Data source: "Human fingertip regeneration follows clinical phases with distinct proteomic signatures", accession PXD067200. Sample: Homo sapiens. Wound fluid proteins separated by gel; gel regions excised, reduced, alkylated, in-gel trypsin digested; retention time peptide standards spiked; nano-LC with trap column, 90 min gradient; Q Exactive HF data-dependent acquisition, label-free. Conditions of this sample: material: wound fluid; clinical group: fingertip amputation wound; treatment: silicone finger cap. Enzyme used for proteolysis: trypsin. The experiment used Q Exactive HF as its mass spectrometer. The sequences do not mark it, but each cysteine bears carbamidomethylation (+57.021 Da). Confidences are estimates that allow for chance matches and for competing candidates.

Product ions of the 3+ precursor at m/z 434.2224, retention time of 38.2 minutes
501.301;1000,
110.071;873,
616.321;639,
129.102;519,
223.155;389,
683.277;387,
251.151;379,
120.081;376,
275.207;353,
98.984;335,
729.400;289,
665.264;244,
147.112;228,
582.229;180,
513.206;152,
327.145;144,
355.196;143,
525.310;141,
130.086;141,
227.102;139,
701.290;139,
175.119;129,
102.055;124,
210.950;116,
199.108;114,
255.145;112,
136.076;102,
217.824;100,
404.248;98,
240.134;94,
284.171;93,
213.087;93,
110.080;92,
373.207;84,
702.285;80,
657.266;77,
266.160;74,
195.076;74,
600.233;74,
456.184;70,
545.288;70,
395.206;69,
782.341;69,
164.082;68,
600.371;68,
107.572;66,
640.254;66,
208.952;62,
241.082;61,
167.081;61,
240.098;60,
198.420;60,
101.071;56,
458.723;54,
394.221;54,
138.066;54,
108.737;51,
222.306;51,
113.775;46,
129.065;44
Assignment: (+26.02)-HYEGSTVPEKK
Confidence: likely, 80%
Competing matches: another sequence or form, unlikely, 20%
Observed mass: 1299.645 Da
Labelled peaks:
102.055 imm(E)
110.071 imm(H)
129.102 y1-18
130.086 y1-17
136.076 imm(Y)
147.112 y1
164.082 b1
199.108 int. PE-28
227.102 int. PE
251.151 y4^2
275.207 y2
327.145 b2
355.196 int. PEK
404.248 y3
456.184 b3
501.301 y4
513.206 b4
582.229 b5-18
600.233 b5
600.371 y5
683.277 b6-18
701.290 b6
782.341 b7-18